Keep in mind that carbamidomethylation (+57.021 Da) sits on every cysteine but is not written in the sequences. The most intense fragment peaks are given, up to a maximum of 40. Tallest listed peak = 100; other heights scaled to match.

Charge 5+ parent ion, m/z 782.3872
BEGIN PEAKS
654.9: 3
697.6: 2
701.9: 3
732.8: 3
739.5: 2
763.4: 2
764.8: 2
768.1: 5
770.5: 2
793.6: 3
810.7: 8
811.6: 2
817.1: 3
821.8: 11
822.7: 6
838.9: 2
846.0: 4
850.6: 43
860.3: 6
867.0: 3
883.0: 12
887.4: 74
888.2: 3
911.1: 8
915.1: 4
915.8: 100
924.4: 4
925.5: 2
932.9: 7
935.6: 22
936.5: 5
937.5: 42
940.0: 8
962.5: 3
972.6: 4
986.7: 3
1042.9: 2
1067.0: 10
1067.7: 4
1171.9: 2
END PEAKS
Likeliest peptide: YSLFDITHQPELCAYVTHLPVDNYHTDAAILYK (confidence 60%)
Observed mass: 3906.900 Da
Interpreted peaks:
BEGIN PEAKS
654.9: 3 "?"
697.6: 2 "?"
701.9: 3 "?"
732.8: 3 "?"
739.5: 2 "?"
763.4: 2 "?"
764.8: 2 "?"
768.1: 5 "?"
770.5: 2 "?"
793.6: 3 "?"
810.7: 8 "y14++"
811.6: 2 "?"
817.1: 3 "?"
821.8: 11 "?"
822.7: 6 "?"
838.9: 2 "?"
846.0: 4 "?"
850.6: 43 "?"
860.3: 6 "?"
867.0: 3 "?"
883.0: 12 "?"
887.4: 74 "?"
888.2: 3 "?"
911.1: 8 "?"
915.1: 4 "?"
915.8: 100 "?"
924.4: 4 "?"
925.5: 2 "?"
932.9: 7 "?"
935.6: 22 "y16++"
936.5: 5 "?"
937.5: 42 "?"
940.0: 8 "?"
962.5: 3 "?"
972.6: 4 "?"
986.7: 3 "?"
1042.9: 2 "?"
1067.0: 10 "?"
1067.7: 4 "?"
1171.9: 2 "?"
END PEAKS

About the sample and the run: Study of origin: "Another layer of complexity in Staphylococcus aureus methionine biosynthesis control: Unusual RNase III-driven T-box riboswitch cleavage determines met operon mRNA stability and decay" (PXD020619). Source organism: Staphylococcus aureus subsp. aureus str. Newman. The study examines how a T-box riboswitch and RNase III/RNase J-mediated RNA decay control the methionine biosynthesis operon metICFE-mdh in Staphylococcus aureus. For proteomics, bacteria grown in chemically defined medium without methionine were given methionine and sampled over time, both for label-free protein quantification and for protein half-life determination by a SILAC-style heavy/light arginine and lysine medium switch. Protein digestion was performed with trypsin. Peptides were fragmented with CID. Expect fragment mass errors of up to 0.5 m/z.